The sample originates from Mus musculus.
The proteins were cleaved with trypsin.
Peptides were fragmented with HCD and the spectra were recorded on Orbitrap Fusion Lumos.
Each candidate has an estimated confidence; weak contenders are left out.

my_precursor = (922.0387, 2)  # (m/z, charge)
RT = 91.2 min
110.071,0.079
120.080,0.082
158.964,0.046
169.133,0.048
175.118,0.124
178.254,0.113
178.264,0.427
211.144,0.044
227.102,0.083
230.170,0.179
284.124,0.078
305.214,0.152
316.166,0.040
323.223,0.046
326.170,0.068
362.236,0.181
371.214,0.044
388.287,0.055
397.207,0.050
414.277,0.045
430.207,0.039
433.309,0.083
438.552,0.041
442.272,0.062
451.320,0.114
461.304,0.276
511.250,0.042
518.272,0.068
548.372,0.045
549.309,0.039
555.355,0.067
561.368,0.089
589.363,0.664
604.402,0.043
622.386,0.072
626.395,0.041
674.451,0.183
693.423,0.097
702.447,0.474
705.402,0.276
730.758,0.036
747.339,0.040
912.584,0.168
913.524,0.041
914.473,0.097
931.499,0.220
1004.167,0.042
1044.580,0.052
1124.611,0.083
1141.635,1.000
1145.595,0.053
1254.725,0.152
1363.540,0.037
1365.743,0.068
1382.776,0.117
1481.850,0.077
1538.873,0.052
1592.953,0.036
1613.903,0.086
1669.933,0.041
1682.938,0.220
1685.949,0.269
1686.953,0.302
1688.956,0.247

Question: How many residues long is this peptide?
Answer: Peptide length = 14 residues.

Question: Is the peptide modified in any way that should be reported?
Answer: Yes, the peptide is modified: a TMTpro tag on the N-terminus.

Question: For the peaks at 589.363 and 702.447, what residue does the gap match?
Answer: Spacing 113.084 -> leucine or isoleucine (L/I), residue mass 113.084.

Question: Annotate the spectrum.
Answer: 1141.635: y_10, 589.363: b_3, 702.447: b_4, 461.304: b_2, 705.402: y_6, 931.499: y_8, 674.451: a_4, 362.236: b_1, 912.584: b_6, 1254.725: y_11, 305.214: tag ion, 175.118: y_1, 1382.776: y_12, 914.473: y_8-NH3, 561.368: a_3, 227.102: PE internal, 1124.611: y_10-NH3, 433.309: a_2, 120.080: Imm-F, 284.124: PEG internal, 1481.850: y_13, 1365.743: y_12-NH3, 518.272: y_4-NH3, 1044.580: y_9, 397.207: LPEG internal, 211.144: IP internal, 511.250: PEGIN internal, 913.524: prec-NH3++

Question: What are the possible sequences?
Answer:
  (+304.21)-GVQIPLPEGINFVR 99%

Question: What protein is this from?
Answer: Phospholipid transfer protein (Pltp, P55065), residues 433 to 446.

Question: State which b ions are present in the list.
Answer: b1, b2, b3, b4 and b6.

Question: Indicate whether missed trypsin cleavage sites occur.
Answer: No, none.

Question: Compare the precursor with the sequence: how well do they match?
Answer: The theoretical value, m/z 922.0417, yields a relative error of -3.2 ppm.